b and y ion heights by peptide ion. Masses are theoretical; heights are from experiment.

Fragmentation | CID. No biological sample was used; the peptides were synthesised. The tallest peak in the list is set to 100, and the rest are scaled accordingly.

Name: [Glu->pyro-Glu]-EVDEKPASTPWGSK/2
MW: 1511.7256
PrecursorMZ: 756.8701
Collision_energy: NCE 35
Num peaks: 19
291.166 2 y3
326.135 2 b3
455.177 2 b4
465.738 2 y9(2+)
477.246 2 y4
529.785 9 y10(2+)
574.298 14 y5
583.272 2 b5
594.306 17 y11(2+)
611.791 1 b11(2+)
640.301 1 b12(2+)
651.820 3 y12(2+)
675.346 6 y6
680.325 1 b6
762.378 2 y7
833.415 4 y8
930.468 100 y9
939.442 1 b9
1058.563 3 y10

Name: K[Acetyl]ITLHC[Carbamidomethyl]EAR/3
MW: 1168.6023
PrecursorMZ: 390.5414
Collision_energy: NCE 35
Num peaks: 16
175.119 1 y1
246.156 8 y2
268.118 2 y4(2+)
284.197 11 b2
318.197 10 b5(2+)
336.648 30 y5(2+)
375.199 6 y3
385.245 6 b3
398.213 1 b6(2+)
443.714 100 y7(2+)
462.734 4 b7(2+)
498.329 3 b4
500.256 24 y8(2+)
535.229 20 y4
635.388 2 b5
672.288 4 y5

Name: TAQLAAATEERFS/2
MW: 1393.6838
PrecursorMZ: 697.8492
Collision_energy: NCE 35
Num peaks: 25
253.118 8 y2
301.151 4 b3
384.680 2 y6(2+)
409.219 15 y3
414.235 8 b4
455.717 5 y8(2+)
485.272 17 b5
538.262 34 y4
556.309 21 b6
571.794 100 b11(2+)
611.807 15 y11(2+)
627.346 24 b7
645.328 79 b12(2+)
647.325 4 y12(2+)
667.305 22 y5
728.394 12 b8
768.352 38 y6
839.389 53 y7
857.436 10 b9
910.427 39 y8
981.464 22 y9
986.479 9 b10
1094.548 7 y10
1142.580 34 b11
1222.606 1 y11

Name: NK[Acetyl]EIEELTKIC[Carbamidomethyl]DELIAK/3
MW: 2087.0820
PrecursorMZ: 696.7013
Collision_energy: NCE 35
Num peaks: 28
285.156 14 b2
414.198 7 b3
444.318 1 y4
481.255 2 y8(2+)
527.282 3 b4
545.302 5 y9(2+)
564.301 3 b9(2+)
573.361 7 y5
595.826 6 y10(2+)
620.843 1 b10(2+)
652.368 8 y11(2+)
656.325 3 b5
688.388 8 y6
716.889 8 y12(2+)
758.372 3 b12(2+)
781.411 21 y13(2+)
785.368 1 b6
822.893 1 b13(2+)
837.953 34 y14(2+)
848.418 9 y7
879.435 2 b14(2+)
898.452 1 b7
902.474 100 y15(2+)
961.502 7 y8
971.496 2 b16(2+)
987.527 4 y16(2+)
999.499 4 b8
1127.594 1 b9

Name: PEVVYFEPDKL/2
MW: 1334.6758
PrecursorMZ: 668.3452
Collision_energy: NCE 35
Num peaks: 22
227.103 36 b2
260.197 9 y2
326.171 49 b3
375.224 2 y3
425.239 29 b4
456.229 2 y7(2+)
472.277 56 y4
555.297 9 y9(2+)
588.303 28 b5
601.319 27 y5
602.798 10 b10(2+)
619.819 3 y10(2+)
735.371 39 b6
748.388 53 y6
864.414 56 b7
911.451 100 y7
961.467 3 b8
1010.519 68 y8
1076.494 14 b9
1109.588 67 y9
1204.589 5 b10
1238.630 8 y10

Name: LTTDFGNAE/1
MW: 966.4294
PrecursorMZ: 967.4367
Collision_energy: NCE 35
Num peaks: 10
390.162 4 y4
431.214 1 b4
537.230 18 y5
578.282 13 b5
635.304 10 b6
652.257 10 y6
749.346 29 b7
753.305 22 y7
820.384 100 b8
854.353 2 y8

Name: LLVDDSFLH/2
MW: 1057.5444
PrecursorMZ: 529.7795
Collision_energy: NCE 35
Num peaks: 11
227.175 35 b2
326.244 7 b3
416.229 8 y3
441.271 4 b4
473.237 4 y8(2+)
503.261 4 y4
556.298 2 b5
618.288 8 y5
733.315 35 y6
832.384 100 y7
945.468 3 y8

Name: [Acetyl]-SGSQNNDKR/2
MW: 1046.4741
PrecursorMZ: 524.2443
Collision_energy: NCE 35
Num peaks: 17
175.119 14 y1
274.103 5 b3
303.214 100 y2
323.667 5 y5(2+)
387.696 6 y6(2+)
402.162 5 b4
418.241 6 y3
431.212 18 y7(2+)
459.723 31 y8(2+)
516.205 46 b5
532.284 4 y4
630.248 6 b6
646.327 20 y5
745.275 14 b7
774.385 8 y6
861.417 1 y7
918.439 1 y8

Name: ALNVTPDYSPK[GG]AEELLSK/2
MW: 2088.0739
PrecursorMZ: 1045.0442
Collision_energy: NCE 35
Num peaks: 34
299.171 2 b3
347.229 2 y3
398.240 4 b4
460.313 2 y4
499.287 16 b5
564.817 3 y9(2+)
589.356 4 y5
689.864 2 y11(2+)
711.367 1 b7
718.398 5 y6
747.378 1 y12(2+)
789.435 8 y7
795.904 24 y13(2+)
846.428 11 y14(2+)
874.430 5 b8
895.962 5 y15(2+)
928.475 1 b16(2+)
952.984 12 y16(2+)
961.463 4 b9
971.991 1 b17(2+)
1009.526 2 y17(2+)
1031.573 1 y8
1128.626 30 y9
1215.658 24 y10
1300.653 2 b11
1371.690 2 b12
1378.721 12 y11
1493.748 4 y12
1500.733 2 b13
1590.801 100 y13
1629.776 2 b14
1691.849 18 y14
1742.859 1 b15
1855.944 3 b16

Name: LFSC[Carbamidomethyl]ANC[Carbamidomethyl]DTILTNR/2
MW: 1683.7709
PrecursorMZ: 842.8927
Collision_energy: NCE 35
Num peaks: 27
261.160 2 b2
289.162 11 y2
348.192 3 b3
390.210 52 y3
416.730 1 y7(2+)
503.294 100 y4
508.222 2 b4
579.260 6 b5
616.378 24 y5
669.300 10 y11(2+)
693.302 7 b6
712.816 61 y12(2+)
717.425 26 y6
786.351 10 y13(2+)
832.452 28 y7
853.333 2 b7
968.360 10 b8
992.483 37 y8
1069.408 7 b9
1106.526 61 y9
1177.563 35 y10
1182.492 26 b10
1295.576 19 b11
1337.594 10 y11
1396.624 6 b12
1424.626 17 y12
1510.667 2 b13

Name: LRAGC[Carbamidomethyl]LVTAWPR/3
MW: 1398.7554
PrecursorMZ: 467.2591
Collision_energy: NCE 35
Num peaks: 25
175.119 1 y1
229.629 2 y3(2+)
265.148 3 y4(2+)
270.192 1 b2
272.172 9 y2
315.672 28 y5(2+)
336.187 8 b6(2+)
341.230 1 b3
365.206 10 y6(2+)
385.721 100 b7(2+)
421.748 2 y7(2+)
436.245 20 b8(2+)
458.251 70 y3
501.763 1 y8(2+)
529.288 22 y4
530.274 7 y9(2+)
558.282 3 b5
564.803 10 b10(2+)
565.792 3 y10(2+)
613.329 2 b11(2+)
630.336 84 y5
643.843 2 y11(2+)
671.366 13 b6
729.404 5 y6
770.434 18 b7

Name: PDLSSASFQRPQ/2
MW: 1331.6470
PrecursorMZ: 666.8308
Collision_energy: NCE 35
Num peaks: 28
213.087 12 b2
244.129 37 y2
326.171 12 b3
381.698 2 y6(2+)
400.230 33 y3
413.203 13 b4
417.217 4 y7(2+)
460.733 2 y8(2+)
500.235 12 b5
504.249 11 y9(2+)
528.289 38 y4
545.270 17 b10(2+)
560.791 16 y10(2+)
571.272 26 b6
593.796 67 b11(2+)
618.304 48 y11(2+)
658.304 100 b7
675.357 30 y5
762.389 77 y6
805.373 17 b8
833.426 33 y7
920.458 46 y8
933.431 37 b9
1007.490 33 y9
1089.532 62 b10
1120.575 12 y10
1186.585 16 b11
1235.601 2 y11